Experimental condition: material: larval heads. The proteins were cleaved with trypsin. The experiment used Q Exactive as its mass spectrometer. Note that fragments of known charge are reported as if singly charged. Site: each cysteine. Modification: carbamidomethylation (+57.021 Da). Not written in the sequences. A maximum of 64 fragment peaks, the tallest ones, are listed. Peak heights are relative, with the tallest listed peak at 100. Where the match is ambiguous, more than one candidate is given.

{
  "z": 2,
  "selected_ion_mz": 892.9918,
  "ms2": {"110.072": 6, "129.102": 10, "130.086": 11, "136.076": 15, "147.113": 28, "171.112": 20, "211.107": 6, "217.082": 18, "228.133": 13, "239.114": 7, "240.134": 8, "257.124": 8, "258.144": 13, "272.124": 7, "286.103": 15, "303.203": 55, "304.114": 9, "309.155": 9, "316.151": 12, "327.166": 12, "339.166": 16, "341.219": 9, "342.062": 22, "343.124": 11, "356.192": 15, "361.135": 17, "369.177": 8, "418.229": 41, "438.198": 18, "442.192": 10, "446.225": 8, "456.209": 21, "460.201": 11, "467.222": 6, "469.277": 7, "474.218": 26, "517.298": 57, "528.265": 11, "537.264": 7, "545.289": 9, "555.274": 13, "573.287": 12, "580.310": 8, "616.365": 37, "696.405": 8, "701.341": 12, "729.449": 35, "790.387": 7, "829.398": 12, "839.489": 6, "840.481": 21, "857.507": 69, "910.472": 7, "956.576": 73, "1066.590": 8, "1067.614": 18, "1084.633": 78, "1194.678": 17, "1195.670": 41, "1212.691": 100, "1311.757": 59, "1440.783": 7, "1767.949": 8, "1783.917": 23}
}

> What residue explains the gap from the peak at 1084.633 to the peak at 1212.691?
Gap of 128.058 observed, consistent with residue mass 128.059 for glutamine (Q).

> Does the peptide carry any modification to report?
No.

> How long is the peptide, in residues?
17 residues.

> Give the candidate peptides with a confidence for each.
  LGSSEVQQVQLVVDGVK [0.99]

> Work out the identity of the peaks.
m/z 129.102: y1-H2O
m/z 130.086: y1-NH3
m/z 147.113: y1
m/z 171.112: b2
m/z 217.082: SE internal
m/z 228.133: VQ internal
m/z 240.134: b3-H2O
m/z 257.124: QQ internal
m/z 258.144: b3
m/z 272.124: VDG internal
m/z 286.103: SSE-H2O internal
m/z 303.203: y3
m/z 304.114: SSE internal
m/z 316.151: SEV internal
m/z 327.166: b4-H2O
m/z 341.219: VQL internal
m/z 356.192: VQQ internal
m/z 361.135: GSSE internal
m/z 418.229: y4
m/z 446.225: a5
m/z 456.209: b5-H2O
m/z 469.277: QVQL internal
m/z 474.218: b5
m/z 517.298: y5
m/z 545.289: a6
m/z 555.274: b6-H2O
m/z 573.287: b6
m/z 616.365: y6
m/z 701.341: b7
m/z 729.449: y7
m/z 829.398: b8
m/z 839.489: y8-H2O
m/z 840.481: y8-NH3
m/z 857.507: y8
m/z 956.576: y9
m/z 1067.614: y10-NH3
m/z 1084.633: y10
m/z 1194.678: y11-H2O
m/z 1195.670: y11-NH3
m/z 1212.691: y11
m/z 1311.757: y12

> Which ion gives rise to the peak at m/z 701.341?
m/z 701.341 is b7: the first 7 residues (LGSSEVQ), charge 1+.

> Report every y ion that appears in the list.
y1, y3, y4, y5, y6, y7, y8, y9, y10, y11 and y12.

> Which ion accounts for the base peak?
The peak at m/z 1212.691 comes from y11, that is, the last 11 residues (QQVQLVVDGVK), charge 1+.

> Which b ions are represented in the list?
b2, b3, b5, b6, b7 and b8.